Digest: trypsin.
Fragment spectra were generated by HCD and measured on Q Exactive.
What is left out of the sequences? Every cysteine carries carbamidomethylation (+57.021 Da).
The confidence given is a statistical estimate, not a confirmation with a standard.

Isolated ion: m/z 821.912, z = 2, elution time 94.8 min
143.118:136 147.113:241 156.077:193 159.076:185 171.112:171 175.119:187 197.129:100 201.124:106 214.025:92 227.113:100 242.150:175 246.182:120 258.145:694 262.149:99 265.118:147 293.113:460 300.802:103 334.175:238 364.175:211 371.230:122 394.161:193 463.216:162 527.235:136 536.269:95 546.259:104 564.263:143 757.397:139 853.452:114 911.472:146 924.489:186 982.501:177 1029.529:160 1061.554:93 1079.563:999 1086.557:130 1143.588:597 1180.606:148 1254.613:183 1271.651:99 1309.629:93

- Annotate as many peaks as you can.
  143.118 a_2; 156.077 y_1; 159.076 int GT; 171.112 b_2; 227.113 y_2; 265.118 int YE-CO; 293.113 int YE; 334.175 b_3; 364.175 y_3; 394.161 int YET; 463.216 b_4; 527.235 y_4; 536.269 a_5; 546.259 b_5-H2O; 564.263 b_5; 911.472 y_8; 982.501 y_9; 1061.554 y_10-H2O; 1079.563 y_10; 1180.606 y_11

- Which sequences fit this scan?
  GIYETPAGTILYHAH
Confidence in the match: confident, 99%

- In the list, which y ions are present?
  y1, y2, y3, y4, y8, y9, y10 and y11.

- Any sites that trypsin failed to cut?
  No.

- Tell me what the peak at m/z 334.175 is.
  It is b_3 at m/z 334.175: the first 3 residues (GIY), charge 1+.

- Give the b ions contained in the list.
  b2, b3, b4 and b5.